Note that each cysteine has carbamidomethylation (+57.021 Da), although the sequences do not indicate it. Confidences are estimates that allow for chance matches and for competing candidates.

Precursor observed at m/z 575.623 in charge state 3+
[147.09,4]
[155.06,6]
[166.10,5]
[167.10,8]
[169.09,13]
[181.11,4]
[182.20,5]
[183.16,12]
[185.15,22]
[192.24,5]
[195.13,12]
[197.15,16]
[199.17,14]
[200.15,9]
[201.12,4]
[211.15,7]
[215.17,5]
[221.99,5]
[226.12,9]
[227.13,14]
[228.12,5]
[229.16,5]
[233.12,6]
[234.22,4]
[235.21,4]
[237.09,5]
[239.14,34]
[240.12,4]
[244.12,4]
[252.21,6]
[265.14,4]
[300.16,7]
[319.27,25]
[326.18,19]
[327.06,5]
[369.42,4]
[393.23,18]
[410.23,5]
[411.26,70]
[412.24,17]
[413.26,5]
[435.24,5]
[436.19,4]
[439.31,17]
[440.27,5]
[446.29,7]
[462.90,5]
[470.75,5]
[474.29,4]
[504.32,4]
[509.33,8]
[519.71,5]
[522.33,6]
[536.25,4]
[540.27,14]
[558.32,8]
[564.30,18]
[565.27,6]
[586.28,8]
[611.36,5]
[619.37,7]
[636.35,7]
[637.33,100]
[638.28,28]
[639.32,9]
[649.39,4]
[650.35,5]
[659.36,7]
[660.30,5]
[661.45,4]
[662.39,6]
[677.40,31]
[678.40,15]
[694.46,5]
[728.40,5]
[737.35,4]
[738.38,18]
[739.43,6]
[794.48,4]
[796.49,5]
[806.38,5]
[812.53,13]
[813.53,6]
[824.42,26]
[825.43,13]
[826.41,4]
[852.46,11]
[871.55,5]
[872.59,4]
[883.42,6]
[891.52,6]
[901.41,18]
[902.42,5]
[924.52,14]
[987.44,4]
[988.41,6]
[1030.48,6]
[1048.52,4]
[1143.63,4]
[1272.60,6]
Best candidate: THPVEIFYTPEPER[Label:13C(6)15N(4)], probability 99%
Formula: C73[13C]6H115N15[15N]4O24
Order taken from the database: P3-V4, P12-E13
Fragment ions:
mz,ion
167.10,y1-H2O
185.15,y1
211.15,a2
239.14,b2
319.27,y5++
393.23,y3-H2O
411.26,y3
412.24,y3 iso1
435.24,b4
540.27,y4
564.30,b5
565.27,b5 iso1
619.37,y5-H2O
637.33,y5
638.28,y5 iso1
659.36,b6-H2O
677.40,b6
678.40,b6 iso1
738.38,y6
739.43,y6 iso1
812.53,y13++
824.42,b7
825.43,b7 iso1
901.41,y7
902.42,y7 iso1
987.44,b8
1048.52,y8
1143.63,y9-H2O

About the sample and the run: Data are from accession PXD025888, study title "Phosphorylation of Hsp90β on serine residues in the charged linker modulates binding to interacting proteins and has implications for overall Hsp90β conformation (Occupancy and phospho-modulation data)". The sample under study is from Homo sapiens. These spectra were measured on Orbitrap Fusion. Low-resolution MS/MS; allow 0.5 m/z on fragment masses.